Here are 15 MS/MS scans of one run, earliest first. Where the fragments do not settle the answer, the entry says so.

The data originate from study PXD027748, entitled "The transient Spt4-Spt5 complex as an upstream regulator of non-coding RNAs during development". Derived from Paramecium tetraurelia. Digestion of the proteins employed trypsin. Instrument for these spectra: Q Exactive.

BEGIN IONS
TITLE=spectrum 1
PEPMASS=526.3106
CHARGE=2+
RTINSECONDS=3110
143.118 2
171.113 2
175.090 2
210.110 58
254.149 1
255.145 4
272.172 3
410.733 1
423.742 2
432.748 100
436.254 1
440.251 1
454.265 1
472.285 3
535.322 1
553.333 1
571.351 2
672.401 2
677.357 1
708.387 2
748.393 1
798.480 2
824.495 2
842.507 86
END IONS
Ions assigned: 571.35 = b6, 440.25 = b5-H2O, 553.33 = b6-H2O
Call: SLLGSLGLYK selected as M+1, 30%
Observed mass: 1050.607 Da (M+1 peak)

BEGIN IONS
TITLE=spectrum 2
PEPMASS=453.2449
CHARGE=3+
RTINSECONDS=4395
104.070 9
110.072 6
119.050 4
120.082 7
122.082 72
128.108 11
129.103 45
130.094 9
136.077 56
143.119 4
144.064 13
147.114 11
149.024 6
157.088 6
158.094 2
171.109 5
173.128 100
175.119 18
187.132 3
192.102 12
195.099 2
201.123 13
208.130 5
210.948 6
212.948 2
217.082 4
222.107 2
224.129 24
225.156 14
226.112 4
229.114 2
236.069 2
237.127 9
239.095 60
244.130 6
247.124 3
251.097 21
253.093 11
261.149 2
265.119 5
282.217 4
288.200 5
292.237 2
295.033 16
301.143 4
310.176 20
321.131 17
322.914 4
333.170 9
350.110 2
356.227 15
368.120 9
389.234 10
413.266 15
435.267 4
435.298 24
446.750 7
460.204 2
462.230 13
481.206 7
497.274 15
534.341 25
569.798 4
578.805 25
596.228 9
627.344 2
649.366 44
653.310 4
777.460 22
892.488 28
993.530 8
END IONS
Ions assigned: 175.12 = y1, 288.20 = y2, 435.27 = y3, 534.34 = y4, 649.37 = y5, 777.46 = y6, 389.23 = y6 2+, 892.49 = y7, 446.75 = y7 2+, 993.53 = y8, 497.27 = y8 2+, 578.81 = y9 2+, 201.12 = b2, 158.09 = y1-NH3, 569.80 = y9-H2O 2+, 173.13 = a2, 217.08 = internal-TD, 244.13 = internal-DK, 265.12 = internal-YT, 460.20 = internal-TDKD, 120.08 = F immonium, 136.08 = Y immonium
Call: SIYTDKDVFLR selected as M+1, 99%
Backbone bonds with an ion: 9 of 10
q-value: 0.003
Observed mass: 1356.713 Da (M+1 peak)

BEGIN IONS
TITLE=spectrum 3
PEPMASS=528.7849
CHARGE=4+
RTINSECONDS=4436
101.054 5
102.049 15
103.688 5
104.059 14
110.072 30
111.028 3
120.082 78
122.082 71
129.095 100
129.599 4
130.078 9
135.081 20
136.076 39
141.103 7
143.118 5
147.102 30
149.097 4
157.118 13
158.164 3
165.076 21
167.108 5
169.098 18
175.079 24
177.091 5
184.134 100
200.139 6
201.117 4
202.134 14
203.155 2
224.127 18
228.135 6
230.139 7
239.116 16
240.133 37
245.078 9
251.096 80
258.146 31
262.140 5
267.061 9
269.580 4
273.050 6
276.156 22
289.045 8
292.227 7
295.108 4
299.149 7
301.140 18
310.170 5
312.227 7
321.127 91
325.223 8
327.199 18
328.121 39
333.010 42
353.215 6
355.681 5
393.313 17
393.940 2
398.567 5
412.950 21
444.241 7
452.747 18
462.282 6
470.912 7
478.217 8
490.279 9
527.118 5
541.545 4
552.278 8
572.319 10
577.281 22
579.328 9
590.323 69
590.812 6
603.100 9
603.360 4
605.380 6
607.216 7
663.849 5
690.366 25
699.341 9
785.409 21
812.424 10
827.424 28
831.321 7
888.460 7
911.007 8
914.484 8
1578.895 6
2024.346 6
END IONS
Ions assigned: 276.16 = y2, 478.22 = y4, 577.28 = y5, 690.37 = y6, 827.42 = y7, 590.32 = y11 2+, 663.85 = y12 2+, 785.41 = b7, 258.15 = y2-H2O, 914.48 = b8-H2O, 240.13 = internal-PAA, 353.22 = internal-PAAI, 490.28 = internal-PAAIH, 603.36 = internal-PAAIHI, 110.07 = H immonium, 120.08 = F immonium
Call: KKANVDEFPAAIHIVSDEK selected as M+1, 90%
Backbone bonds with an ion: 7 of 18
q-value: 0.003
Source protein: Chromosome undetermined scaffold_11, whole genome shotgun sequence (GSPATT00001149001, A0BIC4)
Observed mass: 2111.110 Da (M+1 peak)

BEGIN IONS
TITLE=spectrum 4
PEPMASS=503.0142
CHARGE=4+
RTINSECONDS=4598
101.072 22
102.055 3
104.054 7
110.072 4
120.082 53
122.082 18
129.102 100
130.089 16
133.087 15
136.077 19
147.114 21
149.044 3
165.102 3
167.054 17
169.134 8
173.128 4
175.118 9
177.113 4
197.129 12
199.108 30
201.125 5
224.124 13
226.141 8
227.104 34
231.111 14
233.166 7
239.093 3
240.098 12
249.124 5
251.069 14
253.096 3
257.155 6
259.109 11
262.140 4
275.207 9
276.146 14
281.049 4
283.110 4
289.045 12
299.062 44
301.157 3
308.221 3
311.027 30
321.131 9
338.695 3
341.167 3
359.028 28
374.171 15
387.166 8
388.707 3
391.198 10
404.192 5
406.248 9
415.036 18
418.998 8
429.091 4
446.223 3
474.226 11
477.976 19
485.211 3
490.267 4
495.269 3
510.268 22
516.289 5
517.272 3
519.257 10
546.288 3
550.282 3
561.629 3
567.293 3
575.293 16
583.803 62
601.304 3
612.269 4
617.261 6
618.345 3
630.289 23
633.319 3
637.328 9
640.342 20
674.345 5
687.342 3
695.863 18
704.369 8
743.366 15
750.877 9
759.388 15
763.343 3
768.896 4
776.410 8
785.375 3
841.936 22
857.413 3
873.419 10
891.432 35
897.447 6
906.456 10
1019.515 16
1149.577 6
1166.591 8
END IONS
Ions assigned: 147.11 = y1, 275.21 = y2, 406.25 = y3, 776.41 = y6, 388.71 = y6 2+, 891.43 = y7, 446.22 = y7 2+, 1019.52 = y8, 510.27 = y8 2+, 1166.59 = y9, 583.80 = y9 2+, 640.34 = y10 2+, 704.37 = y11 2+, 841.94 = y13 2+, 561.63 = y13 3+, 906.46 = y14 2+, 197.13 = b2, 601.30 = b5, 129.10 = y1-H2O, 130.09 = y1-NH3, 517.27 = y4-NH3, 759.39 = y6-NH3, 873.42 = y7-H2O, 1149.58 = y9-NH3, 575.29 = y9-NH3 2+, 695.86 = y11-NH3 2+, 897.45 = y14-H2O 2+, 169.13 = a2, 374.17 = internal-PEF, 391.20 = internal-FKD, 404.19 = internal-FQQ, 630.29 = internal-PEFQQ, 743.37 = internal-PEFQQI, 101.07 = Q immonium, 102.06 = E immonium, 104.05 = M immonium, 120.08 = F immonium
Call: VPEFQQIFKDNQQMKK selected as M+1, 99%
Backbone bonds with an ion: 11 of 15
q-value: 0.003
Source protein: Uncharacterized protein (GSPATT00010783001, A0CUZ8)
Observed mass: 2008.028 Da (M+1 peak)

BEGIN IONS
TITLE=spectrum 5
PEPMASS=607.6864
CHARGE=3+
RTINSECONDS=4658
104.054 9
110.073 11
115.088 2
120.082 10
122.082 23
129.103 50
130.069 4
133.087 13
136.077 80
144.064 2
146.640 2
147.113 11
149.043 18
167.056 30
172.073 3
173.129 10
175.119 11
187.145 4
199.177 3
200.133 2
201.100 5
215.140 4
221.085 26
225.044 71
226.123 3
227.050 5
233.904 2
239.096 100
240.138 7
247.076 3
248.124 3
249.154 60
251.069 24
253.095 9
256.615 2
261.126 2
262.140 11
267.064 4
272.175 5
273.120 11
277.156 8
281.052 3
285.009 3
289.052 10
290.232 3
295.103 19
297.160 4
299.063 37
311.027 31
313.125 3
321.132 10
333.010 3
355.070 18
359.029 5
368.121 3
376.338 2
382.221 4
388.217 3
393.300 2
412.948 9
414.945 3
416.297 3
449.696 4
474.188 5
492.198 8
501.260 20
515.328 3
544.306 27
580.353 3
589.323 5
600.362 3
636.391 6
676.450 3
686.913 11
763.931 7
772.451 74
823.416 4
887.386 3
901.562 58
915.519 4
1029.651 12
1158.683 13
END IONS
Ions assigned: 175.12 = y1, 416.30 = y3, 676.45 = y5, 901.56 = y7, 1029.65 = y8, 515.33 = y8 2+, 1158.68 = y9, 636.39 = y10 2+, 686.91 = y11 2+, 772.45 = y13 2+, 277.16 = b2, 763.93 = y13-NH3 2+, 273.12 = internal-GNT, 120.08 = F immonium, 136.08 = Y immonium
Call: YIGNTLEKPQFLLKR selected as M+1, 99%
Backbone bonds with an ion: 9 of 14
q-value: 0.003
Source protein: Uncharacterized protein (GSPATT00005249001, A0BPN2)
Observed mass: 1820.037 Da (M+1 peak)

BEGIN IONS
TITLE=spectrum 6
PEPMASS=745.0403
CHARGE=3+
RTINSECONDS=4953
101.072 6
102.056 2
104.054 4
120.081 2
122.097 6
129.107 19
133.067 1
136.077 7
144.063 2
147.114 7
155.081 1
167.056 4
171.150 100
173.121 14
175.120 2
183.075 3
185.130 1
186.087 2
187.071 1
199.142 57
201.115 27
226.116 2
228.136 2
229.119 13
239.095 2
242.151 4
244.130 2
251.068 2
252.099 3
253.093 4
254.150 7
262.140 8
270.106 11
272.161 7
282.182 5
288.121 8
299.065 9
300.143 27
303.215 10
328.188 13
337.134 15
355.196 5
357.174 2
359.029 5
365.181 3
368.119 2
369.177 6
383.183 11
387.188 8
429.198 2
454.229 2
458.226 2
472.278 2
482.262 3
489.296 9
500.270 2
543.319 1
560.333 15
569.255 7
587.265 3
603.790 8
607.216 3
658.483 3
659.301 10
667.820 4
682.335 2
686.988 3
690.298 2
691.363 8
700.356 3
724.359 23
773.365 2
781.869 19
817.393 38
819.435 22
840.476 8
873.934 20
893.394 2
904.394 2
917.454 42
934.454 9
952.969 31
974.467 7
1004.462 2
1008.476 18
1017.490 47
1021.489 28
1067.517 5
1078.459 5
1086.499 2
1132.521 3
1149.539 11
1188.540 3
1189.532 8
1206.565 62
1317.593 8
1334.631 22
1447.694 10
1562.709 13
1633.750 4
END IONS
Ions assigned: 147.11 = y1, 303.22 = y2, 489.30 = y3, 560.33 = y4, 691.36 = y5, 819.44 = y6, 934.45 = y7, 1021.49 = y8, 1149.54 = y9, 1206.57 = y10, 603.79 = y10 2+, 1334.63 = y11, 667.82 = y11 2+, 1447.69 = y12, 724.36 = y12 2+, 1562.71 = y13, 781.87 = y13 2+, 1633.75 = y14, 817.39 = y14 2+, 873.93 = y15 2+, 917.45 = y16 2+, 952.97 = y17 2+, 1017.49 = y18 2+, 199.14 = b2, 328.19 = b3, 1004.46 = y8-NH3, 1132.52 = y9-NH3, 1188.54 = y10-H2O, 1189.53 = y10-NH3, 1317.59 = y11-NH3, 659.30 = y11-NH3 2+, 773.37 = y13-NH3 2+, 1008.48 = y18-H2O 2+, 171.15 = a2, 185.13 = internal-LA, 186.09 = internal-QG, 187.07 = internal-AD, 229.12 = internal-VE, 242.15 = internal-LQ, 254.15 = internal-ASL-H2O, 272.16 = internal-ASL, 288.12 = internal-EAS, 387.19 = internal-VEAS, 101.07 = Q immonium, 102.06 = E immonium, 104.05 = M immonium
Call: VVEASLADLQGQSDQMAWRK selected as M+1, 99%
Backbone bonds with an ion: 18 of 19
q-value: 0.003
Observed mass: 2232.099 Da (M+1 peak)

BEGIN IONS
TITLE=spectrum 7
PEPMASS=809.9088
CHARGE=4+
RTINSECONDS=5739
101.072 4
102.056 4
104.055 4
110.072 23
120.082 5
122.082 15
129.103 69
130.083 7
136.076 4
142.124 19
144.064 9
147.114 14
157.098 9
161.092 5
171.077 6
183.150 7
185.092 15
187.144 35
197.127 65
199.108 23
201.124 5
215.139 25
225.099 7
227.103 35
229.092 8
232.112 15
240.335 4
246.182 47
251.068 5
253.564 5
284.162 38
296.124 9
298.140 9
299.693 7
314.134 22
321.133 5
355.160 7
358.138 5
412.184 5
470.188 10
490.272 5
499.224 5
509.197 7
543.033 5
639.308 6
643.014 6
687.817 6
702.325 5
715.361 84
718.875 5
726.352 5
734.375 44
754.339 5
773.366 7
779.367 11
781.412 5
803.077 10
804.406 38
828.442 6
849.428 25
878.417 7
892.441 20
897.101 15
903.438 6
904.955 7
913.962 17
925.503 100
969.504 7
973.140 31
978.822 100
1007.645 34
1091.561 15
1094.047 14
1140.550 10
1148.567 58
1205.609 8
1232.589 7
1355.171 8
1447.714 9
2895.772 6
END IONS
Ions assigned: 147.11 = y1, 246.18 = y2, 715.36 = y6, 828.44 = y7, 925.50 = y8, 1447.71 = y12, 849.43 = y14 2+, 1148.57 = y19 2+, 903.44 = y23 3+, 978.82 = y25 3+, 215.14 = b2, 129.10 = y1-H2O, 904.96 = y15-NH3 2+, 197.13 = b2-H2O, 284.16 = b3-H2O, 187.14 = a2, 157.10 = internal-SP-CO, 185.09 = internal-SP, 199.11 = internal-PE-CO, 227.10 = internal-PE, 229.09 = internal-NN, 232.11 = internal-CK, 296.12 = internal-SPE-H2O, 298.14 = internal-PEA, 314.13 = internal-SPE, 355.16 = internal-PEQ, 358.14 = internal-DNQ, 412.18 = internal-PEAN, 470.19 = internal-PEQD, 639.31 = internal-PEANNL, 101.07 = Q immonium, 102.06 = E immonium, 110.07 = H immonium, 136.08 = Y immonium
Call: ITSPEANNLDNQIQHLYQCKPLPEQDVK selected as M+1, 65%; alternatively ITSPEANNLDNQIQ(+0.98)HLYQCKPLPEQDVK, 10%; alternatively ITSPEANNLDN(+0.98)QIQHLYQCKPLPEQDVK, 5%
Source protein: Serine/threonine-protein phosphatase (GSPATT00016101001, A0DDZ2)
Observed mass: 3235.606 Da (M+1 peak)

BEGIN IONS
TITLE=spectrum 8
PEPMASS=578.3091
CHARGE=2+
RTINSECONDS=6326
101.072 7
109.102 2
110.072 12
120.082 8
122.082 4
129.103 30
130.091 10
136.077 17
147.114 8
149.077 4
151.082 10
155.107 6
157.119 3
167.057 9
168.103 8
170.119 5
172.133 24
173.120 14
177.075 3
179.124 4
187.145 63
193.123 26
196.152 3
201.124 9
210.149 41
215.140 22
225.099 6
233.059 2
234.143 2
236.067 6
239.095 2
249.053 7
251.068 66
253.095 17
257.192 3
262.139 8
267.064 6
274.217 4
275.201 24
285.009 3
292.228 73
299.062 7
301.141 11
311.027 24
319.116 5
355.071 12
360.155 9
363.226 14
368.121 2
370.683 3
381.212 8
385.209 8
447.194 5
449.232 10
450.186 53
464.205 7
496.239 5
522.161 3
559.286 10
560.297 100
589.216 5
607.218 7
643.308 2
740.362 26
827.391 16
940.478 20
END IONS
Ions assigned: 147.11 = y1, 234.14 = y2, 381.21 = y3, 496.24 = y4, 643.31 = y5, 740.36 = y6, 370.68 = y6 2+, 827.39 = y7, 940.48 = y8, 215.14 = b2, 129.10 = y1-H2O, 187.15 = a2, 120.08 = F immonium
Call: TLLSPFDFSK selected as M+1, 98%
Backbone bonds with an ion: 8 of 9
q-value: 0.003
Observed mass: 1154.604 Da (M+1 peak)

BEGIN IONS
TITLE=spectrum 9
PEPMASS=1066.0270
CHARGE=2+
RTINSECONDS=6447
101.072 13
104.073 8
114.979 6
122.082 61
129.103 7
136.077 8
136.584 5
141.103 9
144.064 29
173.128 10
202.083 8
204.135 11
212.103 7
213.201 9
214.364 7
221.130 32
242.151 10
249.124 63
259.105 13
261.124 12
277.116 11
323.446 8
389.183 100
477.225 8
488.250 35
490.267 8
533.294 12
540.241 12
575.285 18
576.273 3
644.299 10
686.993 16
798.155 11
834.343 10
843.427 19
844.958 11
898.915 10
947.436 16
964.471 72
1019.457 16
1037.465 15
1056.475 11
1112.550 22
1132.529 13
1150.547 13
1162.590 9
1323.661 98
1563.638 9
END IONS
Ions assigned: 204.14 = y2, 533.29 = y5, 843.43 = y7, 1323.66 = y12, 249.12 = b2, 490.27 = b4, 129.10 = y1-H2O, 221.13 = a2, 101.07 = Q immonium, 136.08 = Y immonium
Call: TFIQSTEPNPTAYFSEIGK selected as M+1, 90%
Backbone bonds with an ion: 6 of 18
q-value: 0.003
Source protein: Alanine--tRNA ligase (GSPATT00016104001, A0DDZ5)
Observed mass: 2130.039 Da (M+1 peak)

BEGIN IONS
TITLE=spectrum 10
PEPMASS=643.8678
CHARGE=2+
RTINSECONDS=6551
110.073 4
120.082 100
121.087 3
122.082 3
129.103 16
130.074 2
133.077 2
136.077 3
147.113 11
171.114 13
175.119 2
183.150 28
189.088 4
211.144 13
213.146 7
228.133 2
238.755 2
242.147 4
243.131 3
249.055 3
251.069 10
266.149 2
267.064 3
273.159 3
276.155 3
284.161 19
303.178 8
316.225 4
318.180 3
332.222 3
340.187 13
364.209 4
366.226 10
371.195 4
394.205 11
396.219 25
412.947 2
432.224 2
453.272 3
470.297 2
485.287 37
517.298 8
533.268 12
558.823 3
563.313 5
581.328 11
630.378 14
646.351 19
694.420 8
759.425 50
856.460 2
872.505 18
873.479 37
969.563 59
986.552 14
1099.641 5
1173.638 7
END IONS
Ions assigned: 147.11 = y1, 276.16 = y2, 517.30 = y4, 630.38 = y5, 759.43 = y6, 872.51 = y7, 969.56 = y8, 485.29 = y8 2+, 558.82 = y9 2+, 1173.64 = y10, 171.11 = b2, 318.18 = b3, 129.10 = y1-H2O, 183.15 = internal-PI-CO, 211.14 = internal-PI, 340.19 = internal-PIE, 371.20 = internal-ELQ, 453.27 = internal-PIEL, 581.33 = internal-PIELQ, 120.08 = F immonium, 121.09 = F immonium isotope
Call: IGFPIELQIEK, 90%
Backbone bonds with an ion: 9 of 10
Observed mass: 1285.721 Da

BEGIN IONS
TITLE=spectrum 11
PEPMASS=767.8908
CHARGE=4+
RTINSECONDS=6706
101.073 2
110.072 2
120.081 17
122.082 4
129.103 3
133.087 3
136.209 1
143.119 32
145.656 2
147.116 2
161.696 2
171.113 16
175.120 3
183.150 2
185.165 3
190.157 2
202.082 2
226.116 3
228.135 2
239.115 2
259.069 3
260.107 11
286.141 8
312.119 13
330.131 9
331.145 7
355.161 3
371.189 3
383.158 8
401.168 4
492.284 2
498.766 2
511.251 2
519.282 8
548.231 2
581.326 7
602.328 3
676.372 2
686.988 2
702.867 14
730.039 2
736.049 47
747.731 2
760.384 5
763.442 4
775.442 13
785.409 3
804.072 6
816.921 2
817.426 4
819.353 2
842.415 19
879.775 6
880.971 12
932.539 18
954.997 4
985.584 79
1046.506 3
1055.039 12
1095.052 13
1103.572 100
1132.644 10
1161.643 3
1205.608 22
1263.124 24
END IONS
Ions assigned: 175.12 = y1, 1161.64 = y9, 581.33 = y9 2+, 702.87 = y11 2+, 760.38 = y12 2+, 816.92 = y13 2+, 880.97 = y14 2+, 1055.04 = y17 2+, 1103.57 = y18 2+, 736.05 = y18 3+, 1205.61 = y20 2+, 804.07 = y20 3+, 1263.12 = y21 2+, 842.42 = y21 3+, 171.11 = b2, 228.14 = b3, 331.15 = b4, 1046.51 = b11, 1095.05 = y18-NH3 2+, 143.12 = a2, 202.08 = internal-SN, 260.11 = internal-VGC, 286.14 = internal-IDG, 120.08 = F immonium, 817.43 = y13 2+ isotope
Call: AVGCVIDGFPSNFKIDQDALQYQLNRR selected as M+1, 99%
Backbone bonds with an ion: 14 of 26
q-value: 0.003
Source protein: chorismate synthase (GSPATT00016892001, A0DHI8)
Observed mass: 3067.534 Da (M+1 peak)

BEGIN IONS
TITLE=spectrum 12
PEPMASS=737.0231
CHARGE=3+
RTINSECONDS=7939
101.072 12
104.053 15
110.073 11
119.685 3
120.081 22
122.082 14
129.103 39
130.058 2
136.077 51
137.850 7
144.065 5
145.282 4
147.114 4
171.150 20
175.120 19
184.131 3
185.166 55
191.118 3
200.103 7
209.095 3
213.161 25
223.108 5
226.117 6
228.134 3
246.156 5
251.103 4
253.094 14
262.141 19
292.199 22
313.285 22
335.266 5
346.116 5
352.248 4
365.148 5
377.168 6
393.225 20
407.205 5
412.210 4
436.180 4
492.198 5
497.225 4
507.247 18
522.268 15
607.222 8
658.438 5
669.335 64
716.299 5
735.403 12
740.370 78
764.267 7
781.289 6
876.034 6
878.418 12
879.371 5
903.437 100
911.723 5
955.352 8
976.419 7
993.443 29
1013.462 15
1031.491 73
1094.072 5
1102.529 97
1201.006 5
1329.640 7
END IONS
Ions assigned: 175.12 = y1, 246.16 = y2, 393.23 = y3, 522.27 = y4, 669.34 = y5, 740.37 = y6, 903.44 = y7, 1031.49 = y8, 1102.53 = y9, 1329.64 = y11, 213.16 = b2, 993.44 = b9, 507.25 = y8-H2O 2+, 976.42 = b9-NH3, 185.17 = a2, 200.10 = internal-AQ, 223.11 = internal-SY-CO, 228.13 = internal-NI, 251.10 = internal-SY, 346.12 = internal-CQN, 365.15 = internal-SYN, 436.18 = internal-SYNA, 101.07 = Q immonium, 120.08 = F immonium, 136.08 = Y immonium
Call: IVSYNACQNIAQYAFEFAR selected as M+1, 99%
Backbone bonds with an ion: 12 of 18
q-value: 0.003
Source protein: Isopropylmalate dehydrogenase-like domain-containing protein (GSPATT00025896001, A0EE35)
Observed mass: 2208.047 Da (M+1 peak)

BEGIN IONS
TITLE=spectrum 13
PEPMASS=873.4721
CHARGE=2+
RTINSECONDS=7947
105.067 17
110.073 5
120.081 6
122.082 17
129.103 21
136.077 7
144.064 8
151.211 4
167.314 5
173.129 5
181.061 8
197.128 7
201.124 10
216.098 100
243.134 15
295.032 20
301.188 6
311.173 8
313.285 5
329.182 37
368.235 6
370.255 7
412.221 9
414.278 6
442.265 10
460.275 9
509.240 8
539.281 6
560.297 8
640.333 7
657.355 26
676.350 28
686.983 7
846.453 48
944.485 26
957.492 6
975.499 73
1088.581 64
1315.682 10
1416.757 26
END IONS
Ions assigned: 460.28 = y4, 676.35 = y6, 846.45 = y8, 975.50 = y9, 1088.58 = y10, 1416.76 = y13, 216.10 = b2, 329.18 = b3, 657.36 = b6, 129.10 = y1-H2O, 442.27 = y4-H2O, 957.49 = y9-H2O, 311.17 = b3-H2O, 412.22 = b4-H2O, 640.33 = b6-NH3, 301.19 = a3, 173.13 = internal-LS-CO, 201.12 = internal-LS, 243.13 = internal-IE
Call: SQLTNLIEGLSEAELK selected as M+1, 90%
Backbone bonds with an ion: 7 of 15
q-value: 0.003
Observed mass: 1744.930 Da (M+1 peak)

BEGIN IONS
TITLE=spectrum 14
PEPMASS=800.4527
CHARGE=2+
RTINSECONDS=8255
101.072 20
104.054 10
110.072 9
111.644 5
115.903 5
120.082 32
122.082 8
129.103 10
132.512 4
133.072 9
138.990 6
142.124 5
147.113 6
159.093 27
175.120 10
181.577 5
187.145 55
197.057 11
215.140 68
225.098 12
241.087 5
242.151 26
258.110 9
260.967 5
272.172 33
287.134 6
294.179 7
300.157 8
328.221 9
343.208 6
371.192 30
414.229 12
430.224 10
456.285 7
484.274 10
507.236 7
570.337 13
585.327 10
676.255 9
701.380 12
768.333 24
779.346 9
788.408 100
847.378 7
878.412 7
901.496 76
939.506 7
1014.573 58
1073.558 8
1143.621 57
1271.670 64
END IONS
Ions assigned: 175.12 = y1, 272.17 = y2, 343.21 = y3, 570.34 = y5, 701.38 = y6, 788.41 = y7, 901.50 = y8, 1014.57 = y9, 1271.67 = y11, 215.14 = b2, 328.22 = b3, 456.29 = b4, 585.33 = b5, 1143.62 = b10, 187.15 = a2, 242.15 = internal-IQ, 258.11 = internal-QE, 371.19 = internal-IQE, 484.27 = internal-LIQE, 101.07 = Q immonium, 104.05 = M immonium
Call: TLIQELISMNIAPR selected as M+1, 99%
Backbone bonds with an ion: 12 of 13
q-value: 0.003
Observed mass: 1598.891 Da (M+1 peak)

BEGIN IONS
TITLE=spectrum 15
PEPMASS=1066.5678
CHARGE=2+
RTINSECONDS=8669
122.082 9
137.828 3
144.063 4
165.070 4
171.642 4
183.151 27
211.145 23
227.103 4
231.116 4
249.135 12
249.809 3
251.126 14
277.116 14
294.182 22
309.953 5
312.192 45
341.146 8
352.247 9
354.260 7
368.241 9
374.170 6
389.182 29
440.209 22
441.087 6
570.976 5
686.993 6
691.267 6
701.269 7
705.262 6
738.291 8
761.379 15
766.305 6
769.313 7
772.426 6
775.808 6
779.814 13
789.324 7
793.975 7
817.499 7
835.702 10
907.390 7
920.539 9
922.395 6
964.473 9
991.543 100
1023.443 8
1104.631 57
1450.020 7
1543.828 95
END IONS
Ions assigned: 991.54 = y9, 1104.63 = y10, 1543.83 = y14, 772.43 = y14 2+, 277.12 = b2, 374.17 = b3, 294.18 = internal-PIT-H2O, 312.19 = internal-PIT, 341.15 = internal-PEN
Call: EFPITPENVLPVGFMLTAR selected as M+1, 75%
Observed mass: 2131.121 Da (M+1 peak)